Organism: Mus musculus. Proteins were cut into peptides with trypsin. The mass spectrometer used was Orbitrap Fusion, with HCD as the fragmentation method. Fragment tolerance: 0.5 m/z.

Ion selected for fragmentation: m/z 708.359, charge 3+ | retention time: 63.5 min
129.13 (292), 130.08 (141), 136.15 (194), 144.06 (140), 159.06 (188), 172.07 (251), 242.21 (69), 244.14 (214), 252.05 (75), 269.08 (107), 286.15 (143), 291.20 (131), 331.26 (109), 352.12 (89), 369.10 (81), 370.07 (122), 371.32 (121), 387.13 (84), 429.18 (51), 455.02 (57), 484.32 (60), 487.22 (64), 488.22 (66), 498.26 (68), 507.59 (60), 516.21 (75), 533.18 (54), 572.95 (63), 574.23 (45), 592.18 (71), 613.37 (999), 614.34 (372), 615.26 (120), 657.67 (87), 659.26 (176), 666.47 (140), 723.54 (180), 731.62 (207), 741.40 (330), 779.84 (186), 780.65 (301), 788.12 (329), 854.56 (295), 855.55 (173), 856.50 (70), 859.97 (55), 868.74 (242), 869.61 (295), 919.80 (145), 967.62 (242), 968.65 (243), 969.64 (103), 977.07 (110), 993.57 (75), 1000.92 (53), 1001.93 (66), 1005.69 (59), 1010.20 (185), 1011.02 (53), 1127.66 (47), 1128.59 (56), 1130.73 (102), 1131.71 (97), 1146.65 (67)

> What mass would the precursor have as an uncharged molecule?
Evaluating 3 × (m/z − 1.00728) gives 2122.055 Da.

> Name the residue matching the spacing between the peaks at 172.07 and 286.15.
The residue matching the gap of 114.08 is asparagine (N), residue mass 114.04.

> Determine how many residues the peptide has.
Number of residues: 18.

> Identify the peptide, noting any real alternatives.
1. NGNTYLEWYLQKPGQSPK	99%

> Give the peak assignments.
[(129.13, "y1-H2O"), (136.15, "imm. Y"), (144.06, "a2"), (159.06, "imm. W"), (172.07, "b2"), (244.14, "y2"), (269.08, "b3-NH3"), (286.15, "b3"), (331.26, "y3"), (369.10, "b4-H2O"), (370.07, "b4-NH3"), (371.32, "y7++"), (387.13, "b4"), (498.26, "y5-H2O"), (516.21, "y5"), (533.18, "b5-NH3"), (613.37, "y6"), (614.34, "y6 13C"), (666.47, "y11++"), (741.40, "y7"), (859.97, "y14-H2O++"), (919.80, "y15++"), (967.62, "y16-H2O++"), (1127.66, "y10-H2O"), (1128.59, "y10-NH3")]